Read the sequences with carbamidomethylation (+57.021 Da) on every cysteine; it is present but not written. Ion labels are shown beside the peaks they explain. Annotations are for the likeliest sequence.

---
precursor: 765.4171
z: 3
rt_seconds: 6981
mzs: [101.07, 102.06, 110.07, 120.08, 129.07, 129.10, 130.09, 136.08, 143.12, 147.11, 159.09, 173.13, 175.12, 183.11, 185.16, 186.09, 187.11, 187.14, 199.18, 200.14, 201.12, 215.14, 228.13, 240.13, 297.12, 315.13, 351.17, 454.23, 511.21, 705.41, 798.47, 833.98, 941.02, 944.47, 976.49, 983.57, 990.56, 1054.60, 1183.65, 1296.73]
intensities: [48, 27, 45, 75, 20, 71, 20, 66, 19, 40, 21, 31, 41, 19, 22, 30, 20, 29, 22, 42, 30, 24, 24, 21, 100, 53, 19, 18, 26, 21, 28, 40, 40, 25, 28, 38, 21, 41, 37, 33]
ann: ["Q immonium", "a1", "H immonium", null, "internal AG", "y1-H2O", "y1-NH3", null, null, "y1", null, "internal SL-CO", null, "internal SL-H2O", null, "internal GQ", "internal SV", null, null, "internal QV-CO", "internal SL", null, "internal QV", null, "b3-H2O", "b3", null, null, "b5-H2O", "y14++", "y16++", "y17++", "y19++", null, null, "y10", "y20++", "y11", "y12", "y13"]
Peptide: EGQVDVASVLLEAGAAHSLATKK, 90%
Chemical formula: C99H168N28O34
Theoretical neutral mass: 2293.2278 Da
Precursor error: +0.7 ppm
Intensity explained: 69%
Backbone bonds with an ion: 10 of 22
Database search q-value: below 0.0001
Organism: Mus musculus
Residues the ladder does not order: E1-Q3, D5-V6, S8-V9, G14-K22

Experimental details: The material is from Mus musculus. Recorded for this sample: genotype: wild type; material: forebrain; extract: integral membrane fraction (carbonate-extracted); time: adult. Enzyme used for proteolysis: trypsin.